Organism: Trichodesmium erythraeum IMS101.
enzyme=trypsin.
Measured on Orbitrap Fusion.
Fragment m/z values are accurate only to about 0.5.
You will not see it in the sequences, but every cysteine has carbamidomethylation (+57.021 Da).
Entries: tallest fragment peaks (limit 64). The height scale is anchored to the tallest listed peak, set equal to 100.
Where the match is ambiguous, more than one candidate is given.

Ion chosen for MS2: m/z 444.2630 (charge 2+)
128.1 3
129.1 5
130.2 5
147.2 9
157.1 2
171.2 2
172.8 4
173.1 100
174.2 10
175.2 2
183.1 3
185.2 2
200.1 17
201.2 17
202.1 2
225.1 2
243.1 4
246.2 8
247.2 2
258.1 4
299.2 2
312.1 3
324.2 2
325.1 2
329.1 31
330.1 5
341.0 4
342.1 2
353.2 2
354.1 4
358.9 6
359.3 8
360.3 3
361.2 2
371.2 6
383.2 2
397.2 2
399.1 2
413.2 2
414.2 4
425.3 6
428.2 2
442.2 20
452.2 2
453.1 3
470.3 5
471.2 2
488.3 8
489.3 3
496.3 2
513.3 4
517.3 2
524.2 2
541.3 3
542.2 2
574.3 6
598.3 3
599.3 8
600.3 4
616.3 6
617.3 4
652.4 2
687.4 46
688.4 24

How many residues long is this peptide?
The peptide has 8 residues.

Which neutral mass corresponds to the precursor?
886.511 Da, calculated as (m/z − 1.00728) × 2.

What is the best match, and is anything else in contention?
  SLAQELVK (confidence 0.99)

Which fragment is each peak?
y1-H2O (129.1) | y1 (147.2) | a2 (173.1) | b2-H2O (183.1) | b2 (201.2) | y2 (246.2) | y3 (359.3) | y3 isotope (360.3) | y4-H2O (470.3) | y4-H2O isotope (471.2) | y4 (488.3) | y4 isotope (489.3) | y5-H2O (598.3) | y5-NH3 (599.3) | y5-NH3 isotope (600.3) | y5 (616.3) | y6 (687.4) | y6 isotope (688.4)